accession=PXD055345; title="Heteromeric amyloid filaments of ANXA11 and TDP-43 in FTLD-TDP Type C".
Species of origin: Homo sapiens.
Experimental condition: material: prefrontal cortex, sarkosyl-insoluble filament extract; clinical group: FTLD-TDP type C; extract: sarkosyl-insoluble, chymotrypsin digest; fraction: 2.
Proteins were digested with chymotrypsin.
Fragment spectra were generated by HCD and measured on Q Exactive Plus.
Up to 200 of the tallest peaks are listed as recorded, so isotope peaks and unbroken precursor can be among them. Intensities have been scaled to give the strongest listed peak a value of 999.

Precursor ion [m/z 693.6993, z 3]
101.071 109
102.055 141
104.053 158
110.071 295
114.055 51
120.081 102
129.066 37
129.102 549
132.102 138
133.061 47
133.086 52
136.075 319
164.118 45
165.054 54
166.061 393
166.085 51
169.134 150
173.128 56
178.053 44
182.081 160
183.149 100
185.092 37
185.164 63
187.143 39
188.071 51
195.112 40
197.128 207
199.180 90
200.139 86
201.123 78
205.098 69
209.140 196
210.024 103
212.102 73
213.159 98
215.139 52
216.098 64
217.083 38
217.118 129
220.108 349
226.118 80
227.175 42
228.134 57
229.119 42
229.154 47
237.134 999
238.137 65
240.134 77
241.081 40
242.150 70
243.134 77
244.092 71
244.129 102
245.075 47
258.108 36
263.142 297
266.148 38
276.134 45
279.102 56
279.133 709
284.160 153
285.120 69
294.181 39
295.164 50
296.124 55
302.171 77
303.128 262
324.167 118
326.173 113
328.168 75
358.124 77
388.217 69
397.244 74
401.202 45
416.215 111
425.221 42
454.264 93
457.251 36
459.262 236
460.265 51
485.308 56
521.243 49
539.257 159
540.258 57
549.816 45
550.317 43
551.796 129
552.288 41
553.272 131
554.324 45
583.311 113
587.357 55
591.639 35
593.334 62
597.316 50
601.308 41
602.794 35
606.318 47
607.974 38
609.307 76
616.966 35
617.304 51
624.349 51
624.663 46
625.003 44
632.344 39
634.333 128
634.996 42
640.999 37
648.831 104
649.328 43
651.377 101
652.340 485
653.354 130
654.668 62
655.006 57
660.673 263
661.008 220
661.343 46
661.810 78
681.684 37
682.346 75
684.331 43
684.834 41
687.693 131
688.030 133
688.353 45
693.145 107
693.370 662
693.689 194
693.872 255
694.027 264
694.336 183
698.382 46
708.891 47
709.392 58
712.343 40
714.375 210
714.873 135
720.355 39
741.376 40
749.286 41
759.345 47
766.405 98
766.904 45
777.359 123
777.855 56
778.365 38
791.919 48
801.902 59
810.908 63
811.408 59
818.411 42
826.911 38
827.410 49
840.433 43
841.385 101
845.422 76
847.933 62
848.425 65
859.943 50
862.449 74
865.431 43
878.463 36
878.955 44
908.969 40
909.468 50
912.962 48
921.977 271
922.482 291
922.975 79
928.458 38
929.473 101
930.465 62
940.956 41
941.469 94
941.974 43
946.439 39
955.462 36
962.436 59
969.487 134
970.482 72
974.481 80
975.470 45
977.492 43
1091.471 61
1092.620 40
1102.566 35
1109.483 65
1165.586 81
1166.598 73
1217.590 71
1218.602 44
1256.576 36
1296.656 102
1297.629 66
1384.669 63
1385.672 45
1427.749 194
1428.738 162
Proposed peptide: VHSTNIPIDKEEEKPVML [very strong]
Formula: C91H151N23O30S
Calculated mass: 2078.0718 Da
Mass error: +2.1 ppm
Stretches of unproven order: T4-N5, P7-I8, P15-V16
Peak labels: y1 132.102, y2 263.142, y4 459.262, y5 587.357, y5^2 294.181, y8 974.481, y9^2 551.796, y10^2 609.307, y12 1427.749, y12^2 714.375, y15^2 878.463, y16^2 921.977, y17^3 660.673, b2 237.134, b3 324.167, b5 539.257, b6 652.340, b12^2 682.346, b14^2 810.908, b16^2 908.969, b5-H2O 521.243, b6-H2O 634.333, b14-H2O^2 801.902, a2 209.140, a6 624.349, parent-H2O^3 687.693, STN-H2O internal 285.120, STN internal 303.128, PID internal 326.173, PVM internal 328.168, STNI internal 416.215, PIDK internal 454.264, PIDKE internal 583.311, imm E 102.055, imm M 104.053, imm H 110.071, b2+i 238.137, y4+i 460.265, b5+i 540.258, y17^3+i 661.008, y17^3+2i 661.343, parent-H2O^3+i 688.030, y12^2+i 714.873, b14^2+i 811.408, b16^2+i 909.468, y16^2+i 922.482